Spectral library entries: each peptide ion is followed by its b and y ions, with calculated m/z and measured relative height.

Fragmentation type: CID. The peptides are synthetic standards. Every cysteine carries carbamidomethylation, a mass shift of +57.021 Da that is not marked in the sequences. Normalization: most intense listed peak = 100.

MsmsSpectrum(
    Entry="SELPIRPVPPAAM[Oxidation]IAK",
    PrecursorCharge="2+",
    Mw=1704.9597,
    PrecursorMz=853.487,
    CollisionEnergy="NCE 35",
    peakList=[(614.856, 17, "b12²⁺"), (688.908, 35, "y13²⁺"), (696.404, 13, "b6"), (744.916, 9, "b14²⁺"), (745.450, 100, "y14²⁺"), (780.434, 17, "b15²⁺"), (814.449, 30, "y8"), (892.525, 52, "b8"), (1010.570, 9, "y10"), (1157.668, 13, "b11"), (1228.705, 13, "b12"), (1375.740, 9, "b13"), (1376.808, 9, "y13"), (1488.824, 9, "b14"), (1559.861, 9, "b15")]
)

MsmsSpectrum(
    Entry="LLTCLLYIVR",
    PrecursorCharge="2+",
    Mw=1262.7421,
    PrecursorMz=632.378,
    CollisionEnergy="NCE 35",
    peakList=[(227.175, 12, "b2"), (274.187, 21, "y2"), (328.223, 9, "b3"), (387.271, 34, "y3"), (468.770, 4, "y7²⁺"), (488.254, 14, "b4"), (519.294, 100, "y8²⁺"), (550.335, 86, "y4"), (575.836, 10, "y9²⁺"), (601.338, 25, "b5"), (663.419, 50, "y5"), (714.422, 40, "b6"), (776.503, 29, "y6"), (877.485, 19, "b7"), (936.534, 31, "y7"), (990.569, 19, "b8"), (1037.581, 78, "y8"), (1089.638, 17, "b9"), (1150.665, 2, "y9")]
)

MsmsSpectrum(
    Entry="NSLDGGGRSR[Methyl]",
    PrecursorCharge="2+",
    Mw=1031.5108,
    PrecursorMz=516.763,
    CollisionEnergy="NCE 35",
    peakList=[(189.135, 3, "y1"), (202.082, 3, "b2"), (276.167, 4, "y2"), (302.170, 100, "y6²⁺"), (315.166, 3, "b3"), (359.683, 3, "y7²⁺"), (416.225, 4, "y8²⁺"), (430.193, 4, "b4"), (432.268, 1, "y3"), (459.741, 5, "y9²⁺"), (489.289, 3, "y4"), (603.332, 8, "y6"), (718.359, 3, "y7"), (757.359, 2, "b8"), (844.391, 2, "b9")]
)

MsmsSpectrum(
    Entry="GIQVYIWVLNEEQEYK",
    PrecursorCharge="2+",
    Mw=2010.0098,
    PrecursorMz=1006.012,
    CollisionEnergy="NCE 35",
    peakList=[(299.171, 2, "b3"), (310.176, 5, "y2"), (398.240, 4, "b4"), (439.219, 9, "y3"), (561.303, 11, "b5"), (567.277, 13, "y4"), (674.387, 28, "b6"), (696.320, 16, "y5"), (807.396, 4, "y12²⁺"), (825.362, 17, "y6"), (856.930, 2, "y13²⁺"), (860.466, 30, "b7"), (920.959, 3, "y14²⁺"), (939.405, 100, "y7"), (959.535, 58, "b8"), (977.501, 3, "y15²⁺"), (1052.490, 64, "y8"), (1072.619, 64, "b9"), (1151.558, 43, "y9"), (1186.662, 8, "b10"), (1315.704, 14, "b11"), (1337.637, 72, "y10"), (1444.747, 16, "b12"), (1450.721, 22, "y11"), (1572.806, 11, "b13"), (1613.785, 13, "y12"), (1701.848, 11, "b14"), (1712.853, 3, "y13"), (1864.912, 21, "b15")]
)

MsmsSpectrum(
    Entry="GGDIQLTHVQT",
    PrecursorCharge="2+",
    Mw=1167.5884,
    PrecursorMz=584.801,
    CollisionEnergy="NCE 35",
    peakList=[(230.077, 4, "b3"), (248.124, 2, "y2"), (343.161, 6, "b4"), (347.193, 3, "y3"), (461.243, 4, "b9²⁺"), (470.267, 5, "y8²⁺"), (471.220, 7, "b5"), (484.251, 8, "y4"), (525.272, 100, "b10²⁺"), (527.780, 2, "y9²⁺"), (556.291, 3, "y10²⁺"), (685.352, 7, "b7"), (698.383, 8, "y6"), (822.410, 9, "b8"), (826.442, 11, "y7"), (921.479, 11, "b9"), (1049.537, 5, "b10")]
)

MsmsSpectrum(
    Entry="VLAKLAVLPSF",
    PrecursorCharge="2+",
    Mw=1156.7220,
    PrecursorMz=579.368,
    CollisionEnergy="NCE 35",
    peakList=[(213.160, 2, "b2"), (253.118, 4, "y2"), (350.171, 77, "y3"), (404.786, 1, "b8²⁺"), (412.292, 2, "b4"), (453.313, 3, "b9²⁺"), (463.255, 70, "y4"), (473.292, 2, "y9²⁺"), (496.829, 8, "b10²⁺"), (525.376, 3, "b5"), (529.834, 3, "y10²⁺"), (562.324, 22, "y5"), (596.413, 13, "b6"), (633.361, 2, "y6"), (695.481, 71, "b7"), (746.445, 2, "y7"), (808.565, 100, "b8"), (874.540, 1, "y8"), (945.577, 7, "y9"), (992.650, 1, "b10")]
)

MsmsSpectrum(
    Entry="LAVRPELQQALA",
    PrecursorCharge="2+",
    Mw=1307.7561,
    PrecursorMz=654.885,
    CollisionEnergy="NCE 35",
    peakList=[(402.235, 2, "y4"), (440.298, 3, "b4"), (513.291, 2, "y9²⁺"), (518.301, 6, "b9²⁺"), (530.293, 3, "y5"), (537.351, 2, "b5"), (553.819, 68, "b10²⁺"), (562.825, 2, "y10²⁺"), (598.343, 5, "y11²⁺"), (610.362, 100, "b11²⁺"), (643.377, 3, "y6"), (779.477, 4, "b7"), (869.473, 3, "y8"), (907.536, 5, "b8"), (1035.595, 4, "b9"), (1106.632, 7, "b10")]
)

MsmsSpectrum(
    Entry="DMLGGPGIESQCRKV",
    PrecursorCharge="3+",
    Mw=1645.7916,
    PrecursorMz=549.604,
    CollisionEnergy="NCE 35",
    peakList=[(247.075, 24, "b2"), (360.159, 12, "b3"), (417.180, 3, "b4"), (474.202, 2, "b5"), (510.269, 5, "y8²⁺"), (587.306, 5, "y10²⁺"), (615.817, 20, "y11²⁺"), (644.327, 99, "y12²⁺"), (700.869, 96, "y13²⁺"), (701.316, 100, "b13²⁺"), (765.364, 5, "b14²⁺"), (766.390, 1, "y14²⁺")]
)

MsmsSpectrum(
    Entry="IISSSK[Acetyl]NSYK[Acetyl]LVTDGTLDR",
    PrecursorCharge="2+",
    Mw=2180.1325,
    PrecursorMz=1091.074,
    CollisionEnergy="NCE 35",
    peakList=[(403.230, 3, "y3"), (504.278, 2, "y4"), (561.299, 27, "y5"), (658.377, 4, "b6"), (676.326, 17, "y6"), (772.420, 4, "b7"), (777.374, 100, "y7"), (847.441, 1, "y14²⁺"), (859.452, 5, "b8"), (876.442, 42, "y8"), (890.957, 4, "y15²⁺"), (934.473, 8, "y16²⁺"), (977.989, 26, "y17²⁺"), (989.526, 41, "y9"), (1022.515, 6, "b9"), (1034.531, 1, "y18²⁺"), (1159.632, 27, "y10"), (1192.621, 11, "b10"), (1305.705, 13, "b11"), (1322.695, 13, "y11"), (1404.773, 26, "b12"), (1409.727, 17, "y12"), (1505.821, 5, "b13"), (1523.770, 18, "y13"), (1620.848, 7, "b14"), (1677.869, 2, "b15"), (1693.875, 4, "y14"), (1778.917, 1, "b16"), (1780.908, 3, "y15"), (1892.001, 1, "b17")]
)

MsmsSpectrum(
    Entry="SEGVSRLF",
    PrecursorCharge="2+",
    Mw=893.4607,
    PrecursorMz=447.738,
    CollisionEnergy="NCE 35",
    peakList=[(166.086, 20, "y1"), (217.082, 44, "b2"), (274.103, 8, "b3"), (279.170, 5, "y2"), (339.700, 2, "y6²⁺"), (365.198, 8, "b7²⁺"), (373.172, 31, "b4"), (404.222, 2, "y7²⁺"), (435.271, 6, "y3"), (460.204, 1, "b5"), (522.303, 64, "y4"), (616.305, 6, "b6"), (621.372, 6, "y5"), (678.393, 100, "y6"), (729.389, 23, "b7")]
)